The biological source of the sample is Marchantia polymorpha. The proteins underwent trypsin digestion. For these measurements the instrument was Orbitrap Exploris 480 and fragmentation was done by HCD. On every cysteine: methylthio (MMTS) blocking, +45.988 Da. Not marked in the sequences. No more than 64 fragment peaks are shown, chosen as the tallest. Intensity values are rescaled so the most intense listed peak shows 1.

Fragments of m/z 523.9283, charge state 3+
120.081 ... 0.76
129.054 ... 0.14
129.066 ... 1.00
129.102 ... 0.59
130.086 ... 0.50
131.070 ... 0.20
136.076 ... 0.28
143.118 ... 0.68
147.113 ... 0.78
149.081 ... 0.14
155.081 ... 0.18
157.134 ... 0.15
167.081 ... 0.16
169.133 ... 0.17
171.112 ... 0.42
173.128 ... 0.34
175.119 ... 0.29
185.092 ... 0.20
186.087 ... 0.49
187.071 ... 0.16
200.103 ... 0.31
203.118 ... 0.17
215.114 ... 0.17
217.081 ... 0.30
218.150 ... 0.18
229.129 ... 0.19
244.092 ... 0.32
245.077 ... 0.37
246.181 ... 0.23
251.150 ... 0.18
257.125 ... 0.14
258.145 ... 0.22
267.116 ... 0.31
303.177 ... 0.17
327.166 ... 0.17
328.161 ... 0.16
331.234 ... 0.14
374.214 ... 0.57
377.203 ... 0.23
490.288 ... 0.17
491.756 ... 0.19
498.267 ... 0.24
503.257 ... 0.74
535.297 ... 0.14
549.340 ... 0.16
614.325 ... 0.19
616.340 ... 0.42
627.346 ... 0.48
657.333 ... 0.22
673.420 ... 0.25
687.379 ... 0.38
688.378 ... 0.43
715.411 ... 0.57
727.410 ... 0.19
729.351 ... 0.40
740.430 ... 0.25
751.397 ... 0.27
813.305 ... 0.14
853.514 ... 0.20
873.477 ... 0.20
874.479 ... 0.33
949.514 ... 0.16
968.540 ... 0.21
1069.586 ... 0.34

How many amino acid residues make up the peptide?
It contains 15 residues.

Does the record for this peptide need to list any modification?
Nope.

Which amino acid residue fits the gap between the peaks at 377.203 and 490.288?
The peaks are 113.085 apart, matching leucine or isoleucine (L/I) with residue mass 113.084.

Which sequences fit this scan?
GAGADETDLLHLTEK
Confidence in the match: secure

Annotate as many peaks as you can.
b2 at 129.066, y1-H2O at 129.102, y1-NH3 at 130.086, y1 at 147.113, b3 at 186.087, internal AGA at 200.103, a4 at 229.129, internal GAD at 244.092, b4 at 257.125, y2-H2O at 258.145, y3 at 377.203, y4 at 490.288, y9 2+ at 535.297, y5 at 627.346, y11 2+ at 657.333, y6 at 740.430, y7 at 853.514, y8 at 968.540, y9 at 1069.586

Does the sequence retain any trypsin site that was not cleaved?
No, none.